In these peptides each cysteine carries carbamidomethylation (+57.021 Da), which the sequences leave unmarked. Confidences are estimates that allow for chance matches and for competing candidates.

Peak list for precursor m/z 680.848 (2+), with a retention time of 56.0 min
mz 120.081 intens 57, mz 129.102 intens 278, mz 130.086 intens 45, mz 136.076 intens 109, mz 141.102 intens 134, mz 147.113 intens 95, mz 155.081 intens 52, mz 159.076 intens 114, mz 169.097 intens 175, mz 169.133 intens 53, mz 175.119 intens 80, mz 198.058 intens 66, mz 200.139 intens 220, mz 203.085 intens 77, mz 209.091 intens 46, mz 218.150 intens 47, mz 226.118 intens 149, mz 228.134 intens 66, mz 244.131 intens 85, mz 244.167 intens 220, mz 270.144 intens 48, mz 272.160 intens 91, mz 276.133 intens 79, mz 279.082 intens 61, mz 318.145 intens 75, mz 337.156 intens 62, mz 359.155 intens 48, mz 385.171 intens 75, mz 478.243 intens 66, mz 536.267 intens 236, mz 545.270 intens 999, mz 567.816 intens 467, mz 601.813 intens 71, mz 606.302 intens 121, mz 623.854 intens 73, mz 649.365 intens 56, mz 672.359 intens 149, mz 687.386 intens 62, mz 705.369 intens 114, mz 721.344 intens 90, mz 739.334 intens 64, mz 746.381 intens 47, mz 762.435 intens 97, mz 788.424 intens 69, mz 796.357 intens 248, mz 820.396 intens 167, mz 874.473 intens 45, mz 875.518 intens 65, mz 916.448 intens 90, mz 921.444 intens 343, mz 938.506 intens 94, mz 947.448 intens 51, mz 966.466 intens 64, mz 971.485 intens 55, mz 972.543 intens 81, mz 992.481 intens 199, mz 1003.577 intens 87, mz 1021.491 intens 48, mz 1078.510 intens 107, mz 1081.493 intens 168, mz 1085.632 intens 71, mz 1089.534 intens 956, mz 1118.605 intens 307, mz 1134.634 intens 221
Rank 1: SAIPATDVQTMAR [high, 99%]
Modified residues: none
Formula: C56H97N17O20S
Calculated monoisotopic mass: 1359.6816 Da
Precursor neutral mass: 1359.681 Da
Order taken from the database: S1-A2, T10-A12
Fragment ions: 175.119 = y(1), 478.243 = y(4), 606.302 = y(5), 705.369 = y(6), 820.396 = y(7), 921.444 = y(8), 992.481 = y(9), 1089.534 = y(10), 545.270 = y(10)²⁺, 601.813 = y(11)²⁺, 159.076 = b(2), 272.160 = b(3), 536.267 = y(10)-H2O²⁺, 244.167 = a(3), 141.102 = internal-PA-CO, 169.097 = internal-PA, 200.139 = internal-VQ-CO, 203.085 = internal-MA, 228.134 = internal-VQ, 270.144 = internal-PAT, 385.171 = internal-PATD

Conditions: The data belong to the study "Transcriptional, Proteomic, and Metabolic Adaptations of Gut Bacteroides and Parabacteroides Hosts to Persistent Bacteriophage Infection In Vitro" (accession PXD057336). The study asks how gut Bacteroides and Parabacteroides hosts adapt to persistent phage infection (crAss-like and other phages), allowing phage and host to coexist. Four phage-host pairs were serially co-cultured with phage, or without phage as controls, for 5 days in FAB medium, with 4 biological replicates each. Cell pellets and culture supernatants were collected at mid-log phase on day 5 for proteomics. Enzymatic digestion was performed using trypsin. Acquisition details: instrument Orbitrap Exploris 480, fragmentation HCD.